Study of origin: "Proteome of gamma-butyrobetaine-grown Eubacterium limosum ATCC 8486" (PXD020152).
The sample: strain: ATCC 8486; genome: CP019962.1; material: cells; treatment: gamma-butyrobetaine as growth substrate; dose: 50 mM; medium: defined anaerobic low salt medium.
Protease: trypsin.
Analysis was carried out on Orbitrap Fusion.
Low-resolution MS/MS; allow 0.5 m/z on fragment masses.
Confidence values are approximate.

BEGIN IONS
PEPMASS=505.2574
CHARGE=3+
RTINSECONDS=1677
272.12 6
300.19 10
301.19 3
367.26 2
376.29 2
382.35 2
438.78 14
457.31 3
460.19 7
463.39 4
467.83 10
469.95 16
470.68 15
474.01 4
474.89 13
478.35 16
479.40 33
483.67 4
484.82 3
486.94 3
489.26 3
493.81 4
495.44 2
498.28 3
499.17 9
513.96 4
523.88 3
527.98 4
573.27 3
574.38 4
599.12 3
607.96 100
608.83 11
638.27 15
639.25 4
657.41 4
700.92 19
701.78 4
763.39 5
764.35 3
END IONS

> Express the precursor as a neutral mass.
Evaluating 3 × (m/z − 1.00728) gives 1512.750 Da.

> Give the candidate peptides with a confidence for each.
1. IWGANHDFISTPR, probability 0.99

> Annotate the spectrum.
b2 = 300.19 | y4 = 460.19 | y12+++ = 467.83 | y8++ = 486.94 | prec-H2O+++ = 499.17 | y5 = 573.27 | y11++ = 607.96 | y12++ = 700.92

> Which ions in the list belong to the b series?
b2.